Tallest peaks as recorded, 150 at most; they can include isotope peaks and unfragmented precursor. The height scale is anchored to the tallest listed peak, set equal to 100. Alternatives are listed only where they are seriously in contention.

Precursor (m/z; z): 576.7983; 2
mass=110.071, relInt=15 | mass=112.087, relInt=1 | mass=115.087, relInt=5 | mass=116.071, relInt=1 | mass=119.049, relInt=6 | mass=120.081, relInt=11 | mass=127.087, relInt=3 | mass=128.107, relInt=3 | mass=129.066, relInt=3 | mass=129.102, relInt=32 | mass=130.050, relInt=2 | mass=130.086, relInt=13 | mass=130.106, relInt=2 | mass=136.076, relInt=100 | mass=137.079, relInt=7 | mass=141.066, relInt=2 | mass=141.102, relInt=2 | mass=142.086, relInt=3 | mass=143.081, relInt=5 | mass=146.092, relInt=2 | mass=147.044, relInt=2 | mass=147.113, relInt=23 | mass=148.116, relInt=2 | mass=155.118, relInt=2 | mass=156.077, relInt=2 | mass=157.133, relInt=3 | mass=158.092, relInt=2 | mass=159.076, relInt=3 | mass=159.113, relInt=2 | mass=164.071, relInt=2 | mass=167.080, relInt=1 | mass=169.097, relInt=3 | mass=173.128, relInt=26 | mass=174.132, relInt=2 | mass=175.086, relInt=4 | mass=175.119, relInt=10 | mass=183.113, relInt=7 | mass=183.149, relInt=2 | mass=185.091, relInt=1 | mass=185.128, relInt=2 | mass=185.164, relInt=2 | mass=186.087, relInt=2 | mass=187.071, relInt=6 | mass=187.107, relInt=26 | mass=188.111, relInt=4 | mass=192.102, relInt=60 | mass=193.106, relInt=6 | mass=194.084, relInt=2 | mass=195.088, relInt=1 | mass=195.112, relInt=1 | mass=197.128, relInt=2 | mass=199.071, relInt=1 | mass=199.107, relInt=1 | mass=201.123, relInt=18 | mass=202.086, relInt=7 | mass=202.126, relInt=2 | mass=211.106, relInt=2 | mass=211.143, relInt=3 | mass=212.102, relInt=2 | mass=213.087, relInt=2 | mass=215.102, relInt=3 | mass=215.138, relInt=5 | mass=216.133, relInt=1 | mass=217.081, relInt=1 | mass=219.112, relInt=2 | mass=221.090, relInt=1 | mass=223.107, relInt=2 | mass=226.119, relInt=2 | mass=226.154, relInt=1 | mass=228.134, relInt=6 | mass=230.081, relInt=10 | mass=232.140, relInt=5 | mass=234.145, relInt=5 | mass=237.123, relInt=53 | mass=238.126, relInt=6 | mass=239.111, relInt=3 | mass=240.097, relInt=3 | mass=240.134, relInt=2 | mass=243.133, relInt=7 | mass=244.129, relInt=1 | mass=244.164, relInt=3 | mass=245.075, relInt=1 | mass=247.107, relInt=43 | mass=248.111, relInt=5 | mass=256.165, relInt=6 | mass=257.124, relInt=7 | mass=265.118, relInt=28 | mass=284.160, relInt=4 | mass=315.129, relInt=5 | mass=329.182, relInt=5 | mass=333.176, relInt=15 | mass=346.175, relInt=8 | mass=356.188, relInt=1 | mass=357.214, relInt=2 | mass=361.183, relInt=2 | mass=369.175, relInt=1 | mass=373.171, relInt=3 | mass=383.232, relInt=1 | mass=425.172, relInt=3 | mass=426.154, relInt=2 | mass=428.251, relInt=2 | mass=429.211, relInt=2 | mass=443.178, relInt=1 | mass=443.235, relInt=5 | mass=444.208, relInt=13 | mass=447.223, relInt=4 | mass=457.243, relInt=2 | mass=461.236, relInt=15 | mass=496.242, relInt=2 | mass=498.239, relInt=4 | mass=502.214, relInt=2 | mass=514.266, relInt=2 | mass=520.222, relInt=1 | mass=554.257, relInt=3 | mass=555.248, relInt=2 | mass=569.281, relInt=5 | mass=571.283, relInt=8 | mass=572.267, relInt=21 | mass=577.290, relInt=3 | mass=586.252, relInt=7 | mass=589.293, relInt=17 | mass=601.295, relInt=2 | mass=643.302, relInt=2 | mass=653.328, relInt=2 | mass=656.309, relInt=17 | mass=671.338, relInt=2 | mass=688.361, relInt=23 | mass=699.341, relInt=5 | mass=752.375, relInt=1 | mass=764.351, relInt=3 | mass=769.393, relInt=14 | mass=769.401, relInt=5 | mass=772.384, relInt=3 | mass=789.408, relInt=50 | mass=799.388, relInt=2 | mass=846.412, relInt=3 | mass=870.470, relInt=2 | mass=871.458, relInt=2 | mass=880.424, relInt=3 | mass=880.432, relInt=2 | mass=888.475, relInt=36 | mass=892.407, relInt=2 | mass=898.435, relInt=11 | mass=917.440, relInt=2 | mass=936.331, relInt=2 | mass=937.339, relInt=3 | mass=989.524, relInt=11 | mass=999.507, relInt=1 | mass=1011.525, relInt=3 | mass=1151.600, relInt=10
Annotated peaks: 147.11 -> y1; 333.18 -> y3; 461.24 -> y4; 589.29 -> y5; 688.36 -> y6; 789.41 -> y7; 888.48 -> y8; 989.52 -> y9; 265.12 -> b2; 129.10 -> y1-H2O; 130.09 -> y1-NH3; 444.21 -> y4-NH3; 571.28 -> y5-H2O; 572.27 -> y5-NH3; 671.34 -> y6-NH3; 772.38 -> y7-NH3; 870.47 -> y8-H2O; 247.11 -> b2-H2O; 346.18 -> b3-H2O; 447.22 -> b4-H2O; 237.12 -> a2; 158.09 -> internal QG-CO; 159.08 -> internal GE-CO; 173.13 -> internal TV-CO; 183.11 -> internal TV-H2O; 186.09 -> internal QG; 187.07 -> internal GE; 201.12 -> internal TV; 228.13 -> internal VQ; 257.12 -> internal QQ; 315.13 -> internal QGE; 329.18 -> internal TVQ; 428.25 -> internal VTVQ; 136.08 -> immonium Y; 130.11 -> y1-H2O M+1; 137.08 -> immonium Y M+1; 148.12 -> y1 M+1; 174.13 -> internal TV-CO M+1; 202.13 -> internal TV M+1; 238.13 -> a2 M+1; 248.11 -> b2-H2O M+1
Best candidate: YTVTVQQGEK, probability 0.99
Chemical formula: C50H81N13O18 | Calculated mass: 1151.5823 Da | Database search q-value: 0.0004 | Measured neutral mass: 1151.582 Da

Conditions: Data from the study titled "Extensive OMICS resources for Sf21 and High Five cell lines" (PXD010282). Organisms in this study: Spodoptera frugiperda and Trichoplusia ni. The sample: strain: Sf21; material: cells; extract: tryptic peptides, high pH reversed-phase prefractionated; method: MaxQuant Andromeda peak list, HCD FTMS. Proteins were cut into peptides with trypsin. Charge deconvolution was applied to those fragments whose charge was readable.